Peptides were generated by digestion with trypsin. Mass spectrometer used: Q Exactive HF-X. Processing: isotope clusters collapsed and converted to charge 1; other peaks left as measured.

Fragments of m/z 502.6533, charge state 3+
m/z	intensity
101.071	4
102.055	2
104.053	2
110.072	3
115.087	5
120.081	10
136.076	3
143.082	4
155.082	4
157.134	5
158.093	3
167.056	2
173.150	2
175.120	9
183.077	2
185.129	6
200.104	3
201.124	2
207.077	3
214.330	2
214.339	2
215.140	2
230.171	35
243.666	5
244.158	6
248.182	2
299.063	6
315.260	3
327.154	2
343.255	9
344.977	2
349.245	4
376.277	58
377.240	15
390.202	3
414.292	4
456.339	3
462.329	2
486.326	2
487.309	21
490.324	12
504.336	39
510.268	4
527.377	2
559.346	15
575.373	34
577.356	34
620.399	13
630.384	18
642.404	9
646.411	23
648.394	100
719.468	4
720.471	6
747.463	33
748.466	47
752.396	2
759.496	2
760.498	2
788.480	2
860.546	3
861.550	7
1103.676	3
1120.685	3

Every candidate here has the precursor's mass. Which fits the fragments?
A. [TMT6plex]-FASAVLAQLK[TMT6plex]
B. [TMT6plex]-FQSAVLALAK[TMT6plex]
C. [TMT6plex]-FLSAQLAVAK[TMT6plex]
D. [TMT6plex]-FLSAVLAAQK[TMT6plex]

The answer is D. For the b and y ions, the match counts are 3 for A, 2 for B, 5 for C and 11 for D.

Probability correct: 0.99
Peak annotations: 648.394 is b4, 376.277 is y1, 504.336 is y2, 230.171 is tag ion, 577.356 is b3, 575.373 is y3, 747.463 is b5, 646.411 is y4, 487.309 is y2-NH3, 630.384 is b4-H2O, 377.240 is b1, 559.346 is b3-H2O, 620.399 is a4, 490.324 is b2, 120.081 is immonium F, 244.158 is y2-NH3 2+, 185.129 is int LA, 115.087 is int AA-CO, 157.134 is int LA-CO, 719.468 is a5, 349.245 is a1, 143.082 is int AA, 101.071 is immonium Q, 200.104 is int AQ, 860.546 is b6, 201.124 is int LS, 462.329 is a2, 486.326 is y2-H2O, 759.496 is y5